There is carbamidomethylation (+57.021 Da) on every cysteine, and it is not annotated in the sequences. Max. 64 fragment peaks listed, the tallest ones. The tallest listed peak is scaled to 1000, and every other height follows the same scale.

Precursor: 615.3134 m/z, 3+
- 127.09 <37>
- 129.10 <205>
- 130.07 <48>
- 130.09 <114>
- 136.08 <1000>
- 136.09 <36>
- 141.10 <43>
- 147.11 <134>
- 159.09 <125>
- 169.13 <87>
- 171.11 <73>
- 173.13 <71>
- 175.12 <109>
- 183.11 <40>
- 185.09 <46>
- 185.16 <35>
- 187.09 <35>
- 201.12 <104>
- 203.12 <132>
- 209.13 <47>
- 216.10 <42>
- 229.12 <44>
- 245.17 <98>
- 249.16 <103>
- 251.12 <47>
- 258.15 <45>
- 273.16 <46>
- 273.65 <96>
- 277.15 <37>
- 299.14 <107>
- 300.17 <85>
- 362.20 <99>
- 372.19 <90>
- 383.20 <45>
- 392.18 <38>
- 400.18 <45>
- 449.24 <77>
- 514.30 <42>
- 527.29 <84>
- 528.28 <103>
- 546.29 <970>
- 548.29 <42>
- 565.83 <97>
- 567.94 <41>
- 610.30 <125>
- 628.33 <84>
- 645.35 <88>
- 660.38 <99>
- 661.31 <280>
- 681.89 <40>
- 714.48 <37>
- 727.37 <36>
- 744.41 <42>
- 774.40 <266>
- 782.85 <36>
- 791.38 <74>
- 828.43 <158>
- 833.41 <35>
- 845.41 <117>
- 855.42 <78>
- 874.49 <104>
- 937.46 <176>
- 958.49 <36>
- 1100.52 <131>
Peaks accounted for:
- 147.11: y1 +K
- 362.20: y3 +SQ
- 449.24: y4 +S
- 546.29: y5 +P
- 273.65: y5(2+)
- 661.31: y6 +D
- 774.40: y7 +L
- 937.46: y8 +Y
- 1100.52: y9 +Y
- 514.30: b5
- 744.41: b7 +MV
- 130.09: y1-17
- 258.15: y2-17
- 528.28: y5-18
- 727.37: b7-17
- 129.10: a1
- 185.09: PS internal
- 201.12: LD-28 internal
- 216.10: SQ internal
- 229.12: LD internal
- 249.16: YL-28 internal
- 277.15: YL internal
- 392.18: YLD internal
- 400.18: PSSQ internal
- 136.08: imm. Y
Rank 1: [Carbamyl]-LSAAKMVYYLDPSSQK (prob. 0.95)
Molecular formula: C82H130N20O26S
Mass error: -0.1 ppm
Backbone bonds with an ion: 9 of 15
Source protein: N-alpha-acetyltransferase 15, NatA auxiliary subunit (NAA15, Q9BXJ9)
Location: 766-781
Observed mass: 1842.918 Da
Order not fixed by the main ion series: L1-K5, M6-V7, S14-Q15

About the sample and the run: Source species: Homo sapiens. Experimental condition: strain: LoVo. The digestion used trypsin. Which fragmentation method? HCD.